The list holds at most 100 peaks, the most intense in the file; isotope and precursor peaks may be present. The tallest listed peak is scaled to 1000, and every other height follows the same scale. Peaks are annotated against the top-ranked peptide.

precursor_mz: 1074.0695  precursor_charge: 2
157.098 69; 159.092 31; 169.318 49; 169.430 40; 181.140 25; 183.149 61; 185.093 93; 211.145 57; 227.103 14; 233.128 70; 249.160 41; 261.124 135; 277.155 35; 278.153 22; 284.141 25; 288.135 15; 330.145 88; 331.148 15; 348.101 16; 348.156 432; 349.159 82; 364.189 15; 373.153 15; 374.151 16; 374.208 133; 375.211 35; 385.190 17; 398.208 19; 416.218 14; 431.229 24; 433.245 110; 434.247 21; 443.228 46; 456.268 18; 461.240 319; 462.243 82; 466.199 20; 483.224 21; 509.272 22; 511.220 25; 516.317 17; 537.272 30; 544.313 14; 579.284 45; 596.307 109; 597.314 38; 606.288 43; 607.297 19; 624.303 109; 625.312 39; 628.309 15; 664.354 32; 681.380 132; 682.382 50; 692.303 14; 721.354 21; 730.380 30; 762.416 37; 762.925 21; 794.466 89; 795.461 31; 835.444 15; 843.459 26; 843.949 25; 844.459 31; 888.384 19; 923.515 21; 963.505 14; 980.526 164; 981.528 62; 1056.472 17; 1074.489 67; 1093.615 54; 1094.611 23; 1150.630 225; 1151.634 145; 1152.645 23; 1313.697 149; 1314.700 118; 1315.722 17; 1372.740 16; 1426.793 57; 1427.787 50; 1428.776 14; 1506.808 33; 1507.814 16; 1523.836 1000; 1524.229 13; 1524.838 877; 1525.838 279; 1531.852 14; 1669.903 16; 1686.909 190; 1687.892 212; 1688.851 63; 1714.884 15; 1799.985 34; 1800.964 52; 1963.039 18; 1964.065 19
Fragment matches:
181.14 → y1
456.27 → y4
681.38 → y6
794.47 → y7
923.52 → y8
980.53 → y9
1093.62 → y10
1150.63 → y11
1313.70 → y12
1426.79 → y13
1523.84 → y14
762.42 → y14++
1686.91 → y15
843.95 → y15++
1799.99 → y16
1963.04 → y17
185.09 → b2
348.16 → b3
461.24 → b4
624.30 → b5
721.35 → b6
664.35 → y6-NH3
963.51 → y9-NH3
1506.81 → y14-NH3
835.44 → y15-NH3++
330.15 → b3-H2O
443.23 → b4-H2O
606.29 → b5-H2O
157.10 → a2
433.25 → a4
596.31 → a5
183.15 → internal PL-CO
211.15 → internal PL
233.13 → internal PY-CO
249.16 → internal YL-CO
261.12 → internal PY
277.16 → internal YL
374.21 → internal PYL
431.23 → internal PLYG
537.27 → internal PYLY
544.31 → internal PLYGL
331.15 → b3-H2O isotope
349.16 → b3 isotope
375.21 → internal PYL isotope
434.25 → a4 isotope
462.24 → b4 isotope
597.31 → a5 isotope
625.31 → b5 isotope
682.38 → y6 isotope
981.53 → y9 isotope
1094.61 → y10 isotope
1151.63 → y11 isotope
1152.65 → y11 2nd isotope
1314.70 → y12 isotope
1427.79 → y13 isotope
1507.81 → y14-NH3 isotope
1524.84 → y14 isotope
1525.84 → y14 2nd isotope
Putative IDs:
1) SPYLYPLYGLGELPQGFAR[+6.0201] (prob. 99%)
Modifications: a heavy SILAC label on R19; Chemical formula: C97[13C]6H149N23O27; Monoisotopic mass: 2146.1195 Da; Precursor error: +2.3 ppm; Bonds covered: 14 of 18; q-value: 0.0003; Neutral mass: 2146.124 Da; Order taken from the database: S1-P2, P14-Q15, G16-A18

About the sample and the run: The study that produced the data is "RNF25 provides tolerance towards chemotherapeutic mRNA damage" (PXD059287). Sample organism: Homo sapiens. Protease for the digest: trypsin. Mass spectrometer: Q Exactive Plus. Fragmentation method: HCD.